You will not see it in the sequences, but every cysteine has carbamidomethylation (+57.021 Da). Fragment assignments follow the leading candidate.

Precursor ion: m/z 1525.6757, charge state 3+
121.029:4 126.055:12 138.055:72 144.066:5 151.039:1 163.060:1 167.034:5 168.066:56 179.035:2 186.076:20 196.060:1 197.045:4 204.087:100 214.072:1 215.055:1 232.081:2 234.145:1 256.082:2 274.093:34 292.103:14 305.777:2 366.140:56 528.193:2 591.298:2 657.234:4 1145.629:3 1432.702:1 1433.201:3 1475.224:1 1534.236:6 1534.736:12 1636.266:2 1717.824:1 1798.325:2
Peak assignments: none made
Candidates: unidentified

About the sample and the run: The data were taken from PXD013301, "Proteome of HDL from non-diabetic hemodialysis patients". Sample origin: Homo sapiens. Conditions of this sample: material: HDL from plasma; clinical group: hemodialysis, non-diabetic. Protease used: trypsin. Run on Q Exactive.